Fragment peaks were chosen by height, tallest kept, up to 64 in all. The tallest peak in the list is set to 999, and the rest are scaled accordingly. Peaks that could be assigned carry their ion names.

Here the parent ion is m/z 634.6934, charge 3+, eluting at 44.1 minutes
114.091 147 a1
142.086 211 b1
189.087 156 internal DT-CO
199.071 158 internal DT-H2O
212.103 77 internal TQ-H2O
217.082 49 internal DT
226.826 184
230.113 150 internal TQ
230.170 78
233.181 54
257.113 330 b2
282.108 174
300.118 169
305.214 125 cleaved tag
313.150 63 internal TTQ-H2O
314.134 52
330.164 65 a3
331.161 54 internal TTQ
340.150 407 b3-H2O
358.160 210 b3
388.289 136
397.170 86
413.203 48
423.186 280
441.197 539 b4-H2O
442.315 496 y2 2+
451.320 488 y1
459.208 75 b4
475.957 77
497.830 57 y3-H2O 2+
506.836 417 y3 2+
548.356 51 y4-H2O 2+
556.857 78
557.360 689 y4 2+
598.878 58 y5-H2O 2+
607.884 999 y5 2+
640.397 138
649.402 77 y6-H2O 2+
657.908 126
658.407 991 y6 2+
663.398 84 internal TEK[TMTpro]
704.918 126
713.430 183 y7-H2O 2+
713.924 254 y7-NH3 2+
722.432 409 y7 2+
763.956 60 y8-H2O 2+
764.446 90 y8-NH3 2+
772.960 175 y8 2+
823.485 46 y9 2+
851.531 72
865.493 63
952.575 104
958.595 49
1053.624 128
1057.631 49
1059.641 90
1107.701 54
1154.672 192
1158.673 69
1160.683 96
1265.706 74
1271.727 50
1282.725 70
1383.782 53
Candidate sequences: {"[Acetyl]-VDTTQTTTEK[TMTpro]K[TMTpro]": "99%"}
Mods: acetylation on the N-terminus, a TMTpro tag on K10 and a TMTpro tag on K11 | Error: -1.0 ppm | Matched intensity: 74% | Backbone bonds with an ion: 10 of 10 | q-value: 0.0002 | Precursor neutral mass: 1901.058 Da | Stretches of unproven order: none

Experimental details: Enzyme: trypsin. Spectra from Orbitrap Fusion Lumos.